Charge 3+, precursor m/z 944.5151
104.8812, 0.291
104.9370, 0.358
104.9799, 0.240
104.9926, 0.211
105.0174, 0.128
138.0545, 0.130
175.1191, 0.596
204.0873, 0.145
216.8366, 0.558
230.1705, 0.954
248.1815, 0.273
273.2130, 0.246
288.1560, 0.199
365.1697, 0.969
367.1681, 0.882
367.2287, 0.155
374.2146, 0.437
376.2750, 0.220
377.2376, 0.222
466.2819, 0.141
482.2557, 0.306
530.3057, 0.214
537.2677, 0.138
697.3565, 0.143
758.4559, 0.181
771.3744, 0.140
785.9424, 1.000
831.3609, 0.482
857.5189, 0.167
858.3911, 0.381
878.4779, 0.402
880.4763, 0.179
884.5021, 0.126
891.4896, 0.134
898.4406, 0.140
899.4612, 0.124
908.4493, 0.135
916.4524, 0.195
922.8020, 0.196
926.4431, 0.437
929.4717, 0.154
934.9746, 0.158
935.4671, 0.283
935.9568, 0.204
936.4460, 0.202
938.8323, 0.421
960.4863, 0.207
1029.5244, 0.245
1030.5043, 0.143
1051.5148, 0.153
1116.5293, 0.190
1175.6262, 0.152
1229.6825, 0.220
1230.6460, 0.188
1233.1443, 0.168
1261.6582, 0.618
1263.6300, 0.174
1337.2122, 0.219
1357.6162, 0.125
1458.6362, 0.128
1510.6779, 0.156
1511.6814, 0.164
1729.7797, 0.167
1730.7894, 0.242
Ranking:
1) [TMT6plex]-HDQQFQSLK[TMT6plex]PISGFITGDQAR 0.90
PTMs: a TMT 6/10/11-plex tag on the N-terminus and a TMT 6/10/11-plex tag on K9
Explained intensity: 28%
Backbone bonds with an ion: 6 of 20
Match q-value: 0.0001
Protein match: Intersectin-1 (Itsn1, Q9WVE9)
Protein's organism: Rattus norvegicus
Precursor neutral mass: 2830.523 Da
Peak labels:
104.8812, 0.291 <?>
104.9370, 0.358 <?>
104.9799, 0.240 <?>
104.9926, 0.211 <?>
105.0174, 0.128 <?>
138.0545, 0.130 <?>
175.1191, 0.596 <y1>
204.0873, 0.145 <?>
216.8366, 0.558 <?>
230.1705, 0.954 <intact tag>
248.1815, 0.273 <?>
273.2130, 0.246 <?>
288.1560, 0.199 <?>
365.1697, 0.969 <?>
367.1681, 0.882 <?>
367.2287, 0.155 <b1>
374.2146, 0.437 <y3>
376.2750, 0.220 <?>
377.2376, 0.222 <?>
466.2819, 0.141 <?>
482.2557, 0.306 <b2>
530.3057, 0.214 <?>
537.2677, 0.138 <?>
697.3565, 0.143 <?>
758.4559, 0.181 <?>
771.3744, 0.140 <?>
785.9424, 1.000 <b9++>
831.3609, 0.482 <?>
857.5189, 0.167 <?>
858.3911, 0.381 <?>
878.4779, 0.402 <?>
880.4763, 0.179 <?>
884.5021, 0.126 <?>
891.4896, 0.134 <?>
898.4406, 0.140 <?>
899.4612, 0.124 <?>
908.4493, 0.135 <?>
916.4524, 0.195 <?>
922.8020, 0.196 <?>
926.4431, 0.437 <?>
929.4717, 0.154 <?>
934.9746, 0.158 <?>
935.4671, 0.283 <?>
935.9568, 0.204 <?>
936.4460, 0.202 <?>
938.8323, 0.421 <prec-NH3+++>
960.4863, 0.207 <?>
1029.5244, 0.245 <?>
1030.5043, 0.143 <?>
1051.5148, 0.153 <y10>
1116.5293, 0.190 <?>
1175.6262, 0.152 <y19++>
1229.6825, 0.220 <?>
1230.6460, 0.188 <?>
1233.1443, 0.168 <y20++>
1261.6582, 0.618 <y12>
1263.6300, 0.174 <?>
1337.2122, 0.219 <?>
1357.6162, 0.125 <?>
1458.6362, 0.128 <?>
1510.6779, 0.156 <?>
1511.6814, 0.164 <?>
1729.7797, 0.167 <?>
1730.7894, 0.242 <?>
Probably mixed in: [TMT6plex]-FC[Carbamidomethyl]SFSPC[Carbamidomethyl]IEQVQR/2 at m/z 943.96, with y4 530.3057, b2 537.2677, b4 771.3744, b9 1357.6162, y12 1510.6779

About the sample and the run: Taxonomy: Rattus norvegicus. Experimental condition: material: adenohypophysis; multiplexed conditions: negative control and GnRH (gonadorelin) treated. Proteins were digested with trypsin. MS/MS on Q Exactive HF, fragmentation by HCD.